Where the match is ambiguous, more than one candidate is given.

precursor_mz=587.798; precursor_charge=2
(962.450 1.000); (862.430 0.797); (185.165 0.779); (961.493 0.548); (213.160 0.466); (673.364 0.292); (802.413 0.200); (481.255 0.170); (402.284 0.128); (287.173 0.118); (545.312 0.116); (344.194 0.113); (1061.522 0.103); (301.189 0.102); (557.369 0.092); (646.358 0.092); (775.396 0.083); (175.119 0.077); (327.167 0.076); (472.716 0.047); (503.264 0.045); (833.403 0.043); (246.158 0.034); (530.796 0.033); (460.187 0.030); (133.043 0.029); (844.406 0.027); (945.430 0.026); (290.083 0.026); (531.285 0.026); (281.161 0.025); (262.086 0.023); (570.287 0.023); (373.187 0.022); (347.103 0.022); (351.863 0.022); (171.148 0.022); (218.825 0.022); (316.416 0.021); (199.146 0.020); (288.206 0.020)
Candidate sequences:
#1 IVC[Carbamidomethyl]EGIQEAR, 99%
Mods: carbamidomethylation on C3
Matched intensity: 54%
Measured neutral mass: 1173.581 Da
Order not fixed by the main ion series: G5-I6, Q7-E8
Fragment matches:
133.043 → Imm-C(cam)
175.119 → y1
185.165 → a2
213.160 → b2
246.158 → y2
262.086 → int. C[Carbamidomethyl]E-CO
290.083 → int. C[Carbamidomethyl]E
347.103 → int. C[Carbamidomethyl]EG
373.187 → b3
460.187 → int. C[Carbamidomethyl]EGI
472.716 → y8-H2O++
503.264 → y4
673.364 → y6
802.413 → y7
945.430 → y8-NH3
962.450 → y8
1061.522 → y9

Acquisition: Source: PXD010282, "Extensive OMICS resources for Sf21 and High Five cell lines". The study covers Spodoptera frugiperda and Trichoplusia ni. The sample: strain: High Five; material: cells; extract: tryptic peptides, high pH reversed-phase prefractionated; method: MaxQuant Andromeda peak list, HCD FTMS. Enzyme used for proteolysis: trypsin. Fragment peaks have been charge-reduced to 1+ wherever their charge could be determined.